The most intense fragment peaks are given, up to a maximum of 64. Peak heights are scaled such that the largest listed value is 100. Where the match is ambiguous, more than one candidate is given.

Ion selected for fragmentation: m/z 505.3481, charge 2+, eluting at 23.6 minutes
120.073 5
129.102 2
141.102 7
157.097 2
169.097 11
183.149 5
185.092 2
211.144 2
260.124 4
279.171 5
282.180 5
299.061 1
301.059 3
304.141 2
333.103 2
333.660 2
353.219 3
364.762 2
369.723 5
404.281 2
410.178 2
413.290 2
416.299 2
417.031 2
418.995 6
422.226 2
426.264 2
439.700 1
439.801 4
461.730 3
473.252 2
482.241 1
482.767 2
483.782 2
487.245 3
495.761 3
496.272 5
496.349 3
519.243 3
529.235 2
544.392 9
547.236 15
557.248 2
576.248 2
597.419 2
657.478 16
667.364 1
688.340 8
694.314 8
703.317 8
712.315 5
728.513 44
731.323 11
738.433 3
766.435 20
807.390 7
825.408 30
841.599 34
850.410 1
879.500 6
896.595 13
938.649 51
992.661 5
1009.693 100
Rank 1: APIALKRKL (confidence 99%)
PTMs: none | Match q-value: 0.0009 | Taxon: Homo sapiens | Precursor neutral mass: 1008.682 Da | Stretches of unproven order: R7-K8
Fragment matches: 141.102 [a2], 169.097 [b2], 282.180 [b3], 353.219 [b4], 364.762 [y6(2+)], 416.299 [y3], 439.801 [b8(2+)], 496.349 [precursor-18(2+)], 544.392 [y4], 657.478 [y5], 728.513 [y6], 841.599 [y7], 938.649 [y8], 1009.693 [precursor]

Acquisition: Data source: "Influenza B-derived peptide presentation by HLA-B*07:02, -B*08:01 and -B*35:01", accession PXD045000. The material is from Homo sapiens. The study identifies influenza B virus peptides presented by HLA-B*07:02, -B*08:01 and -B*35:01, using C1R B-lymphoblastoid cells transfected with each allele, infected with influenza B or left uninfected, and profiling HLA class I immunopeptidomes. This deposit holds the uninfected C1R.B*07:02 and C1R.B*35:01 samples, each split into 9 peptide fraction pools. Experimental condition: strain: C1R.B*07:02; material: B-lymphoblastoid cells; genotype: transfected with HLA-B*07:02; treatment: uninfected; extract: HLA class I peptides immunopurified with W6/32 antibody; fraction: pool 4. Enzyme field: none; sample not digested. Source instrument: Q Exactive.